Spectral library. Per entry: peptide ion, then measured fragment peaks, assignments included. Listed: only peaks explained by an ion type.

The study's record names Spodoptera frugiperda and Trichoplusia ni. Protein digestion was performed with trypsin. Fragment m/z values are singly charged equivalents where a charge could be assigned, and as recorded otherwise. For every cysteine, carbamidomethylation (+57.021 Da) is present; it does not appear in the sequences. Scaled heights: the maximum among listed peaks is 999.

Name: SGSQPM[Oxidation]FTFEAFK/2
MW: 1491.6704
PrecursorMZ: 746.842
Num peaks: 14
120.081 54 immonium F
129.102 57 y1-H2O
145.061 214 b2
147.113 76 y1
214.082 76 b3-H2O
232.093 149 b3
294.182 58 y2
342.139 142 b4-H2O
494.258 58 y4
641.327 73 y5
742.383 71 y6
889.453 229 y7
1069.531 999 y9-CH4SO
1133.532 362 y9
Certainty: 99%

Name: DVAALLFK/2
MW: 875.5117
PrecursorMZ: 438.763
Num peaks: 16
120.081 137 immonium F
129.102 62 y1-H2O
130.086 20 y1-NH3
147.113 66 y1
185.129 20 int(AL)
187.108 999 a2
215.103 141 b2
256.166 220 int(AAL)
276.172 22 y2-H2O
286.142 26 b3
294.181 231 y2
369.252 82 int(AALL)
407.268 81 y3
520.347 54 y4
591.392 77 y5
662.423 491 y6
Certainty: 99%

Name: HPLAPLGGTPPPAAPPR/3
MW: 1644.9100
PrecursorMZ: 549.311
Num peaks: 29
169.097 15 int(AP)
175.119 15 y1
183.149 14 int(PL-CO)
195.113 34 int(PP)
211.145 16 int(PL)
235.118 61 b2
258.651 42 b5(2+)
315.195 12 b6(2+)
330.194 61 b3-H2O
343.702 13 b7(2+)
352.198 16 y3-NH3
369.226 49 y3
401.227 16 b4-H2O
413.733 17 b9-H2O(2+)
419.240 81 b4
434.243 14 int(PPPAA)
440.260 17 y4
511.301 58 y5
608.353 560 y6
611.365 13 b6-H2O
629.379 42 b6
686.398 32 b7
705.405 999 y7
725.408 28 b8-H2O
743.424 123 b8
802.459 683 y8
816.473 35 a9
826.460 186 b9-H2O
844.470 225 b9
Certainty: 99%